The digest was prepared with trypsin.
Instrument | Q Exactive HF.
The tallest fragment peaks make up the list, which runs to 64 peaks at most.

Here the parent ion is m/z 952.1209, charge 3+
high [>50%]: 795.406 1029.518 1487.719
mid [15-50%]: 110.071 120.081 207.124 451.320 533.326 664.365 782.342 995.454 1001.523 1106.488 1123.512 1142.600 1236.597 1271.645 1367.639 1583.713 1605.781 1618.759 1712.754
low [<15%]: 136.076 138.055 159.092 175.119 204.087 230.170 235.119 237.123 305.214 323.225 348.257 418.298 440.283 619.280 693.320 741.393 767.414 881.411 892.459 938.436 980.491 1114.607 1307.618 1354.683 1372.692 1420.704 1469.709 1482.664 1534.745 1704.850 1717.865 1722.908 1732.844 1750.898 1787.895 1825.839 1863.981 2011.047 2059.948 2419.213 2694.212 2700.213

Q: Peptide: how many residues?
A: A total of 24 residues.

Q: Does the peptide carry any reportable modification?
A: Yes - a TMTpro tag on the N-terminus.

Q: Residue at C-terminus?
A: Arginine [R].

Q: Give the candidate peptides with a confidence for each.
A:
1. (tmtpro)-LDMMPHLETDMIQGGVYGSGGGER (very strong)

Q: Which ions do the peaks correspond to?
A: imm H 110.07, imm Y 136.08, y1 175.12, PH-CO internal 207.12, PH internal 235.12, cleaved tag 305.21, b1 418.30, b2 533.33, y7 619.28, b3 664.37, PHLETD internal 693.32, a4 767.41, y8 782.34, b4 795.41, y9 881.41, b5 892.46, y10 938.44, y11 995.45, a6 1001.52, b6 1029.52, y12-NH3 1106.49, a7 1114.61, y12 1123.51, b7 1142.60, y13 1236.60, b8 1271.65, b9-H2O 1354.68, y14 1367.64, b9 1372.69, b10-H2O 1469.71, y15 1482.66, b10 1487.72, y16 1583.71, b11 1618.76, y17 1712.75, y18 1825.84, y20 2059.95

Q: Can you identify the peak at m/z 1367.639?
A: m/z 1367.639 is due to y14, that is, the last 14 residues (MIQGGVYGSGGGER), charge 1+.